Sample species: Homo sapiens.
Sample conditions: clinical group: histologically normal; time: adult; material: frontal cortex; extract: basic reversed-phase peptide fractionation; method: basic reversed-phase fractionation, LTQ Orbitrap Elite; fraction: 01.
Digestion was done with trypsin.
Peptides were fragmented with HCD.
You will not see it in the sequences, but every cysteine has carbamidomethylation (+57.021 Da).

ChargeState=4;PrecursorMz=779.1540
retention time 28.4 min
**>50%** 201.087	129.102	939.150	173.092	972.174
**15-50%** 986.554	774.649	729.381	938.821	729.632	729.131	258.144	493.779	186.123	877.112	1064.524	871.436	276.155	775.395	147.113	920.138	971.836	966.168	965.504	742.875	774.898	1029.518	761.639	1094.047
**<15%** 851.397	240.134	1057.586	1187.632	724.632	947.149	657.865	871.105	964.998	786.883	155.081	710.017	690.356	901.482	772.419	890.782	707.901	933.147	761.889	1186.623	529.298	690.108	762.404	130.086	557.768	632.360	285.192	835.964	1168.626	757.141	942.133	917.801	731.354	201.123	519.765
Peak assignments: y(1)+ +K (147.113), y(2)+ +E (276.155), y(5)+ +EKV (632.360), y(8)+ +PKE (986.554), y(8)++ (493.779), y(9)+ +A (1057.586), y(9)++ (529.298), y(10)+ +E (1186.623), y(11)++ +K (657.865), y(14)++ +KEV (835.964), y(16)++ +EE (964.998), y(17)++ +E (1029.518), y(18)++ +E (1094.047), y(22)+++ (877.112), y(24)+++ +GK (938.821), y(25)+++ +V (971.836), y(25)++++ (729.131), b(2)+ +AE (201.087), b(19)++ (1064.524), b(19)+++ (710.017), b(23)+++ (871.105), y(1)-H2O+ (129.102), y(1)-NH3+ (130.086), y(2)-H2O+ (258.144), y(10)-H2O+ (1168.626), b(10)-H2O++ (519.765), a(2)+ (173.092), precursor-H2O++++ (774.649), precursor-NH3++++ (774.898), int GK (186.123), int VGK (285.192), y(25)++++ isotope (729.381), y(25)++++ 2nd isotope (729.632), b(23)+++ isotope (871.436), y(24)+++ isotope (939.150), y(16)++ isotope (965.504), y(25)+++ isotope (972.174), y(10)+ isotope (1187.632)
Candidates, best first:
1) AEVGKGEQKEEEEKEVKEAPKEEKVEK (prob. 99%)
Modified residues: none
Chemical formula: C132H221N35O51
Calculated mass: 3112.5776 Da
Error: +3.0 ppm
Matched intensity: 75%
Cleavages seen: 15 of 26
Protein match: Neurofilament medium polypeptide (NEFM, P07197)
Protein's organism: Homo sapiens
Neutral mass: 3112.587 Da